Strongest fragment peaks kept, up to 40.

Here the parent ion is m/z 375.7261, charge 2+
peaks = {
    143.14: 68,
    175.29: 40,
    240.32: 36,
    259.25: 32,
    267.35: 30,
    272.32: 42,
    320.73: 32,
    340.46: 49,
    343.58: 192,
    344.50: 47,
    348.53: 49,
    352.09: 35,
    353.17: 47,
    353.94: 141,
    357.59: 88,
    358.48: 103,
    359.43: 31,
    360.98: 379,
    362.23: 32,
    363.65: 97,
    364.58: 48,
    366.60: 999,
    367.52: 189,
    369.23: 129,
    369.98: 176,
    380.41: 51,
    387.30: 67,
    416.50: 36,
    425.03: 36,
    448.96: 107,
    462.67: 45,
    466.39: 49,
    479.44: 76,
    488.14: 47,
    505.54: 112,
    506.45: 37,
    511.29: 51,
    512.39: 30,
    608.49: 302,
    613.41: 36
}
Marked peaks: 143.14 is b2 | 267.35 is y2 | 272.32 is b3 | 353.17 is b4-H2O | 366.60 is p-H2O 2+ | 380.41 is y3 | 466.39 is b5-H2O | 479.44 is y4 | 608.49 is y5
Top hit: AAEVLNK[+6.0201] [98%]
Mods: a heavy SILAC label on K7 | Chemical formula: C26[13C]6H57N9O11 | Calculated mass: 749.4379 Da | Intensity explained: 40% | Bond coverage: 4 of 6 | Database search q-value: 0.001 | Source protein: Heterogeneous nuclear ribonucleoprotein M (HNRNPM, P52272) | Position in protein: 128-134 | Precursor neutral mass: 749.438 Da | Order taken from the database: N6-K7

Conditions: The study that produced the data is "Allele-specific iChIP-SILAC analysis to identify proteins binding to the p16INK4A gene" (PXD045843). The specimen is from Homo sapiens. Recorded for this sample: strain: HCT116; material: cells; treatment: anti-FLAG immunoprecipitation (iChIP of p16INK4A locus). The proteins underwent trypsin digestion. The measurements used LTQ Orbitrap Velos as the mass spectrometer and CID for fragmentation. MS2 resolution: low (0.5 m/z tolerance).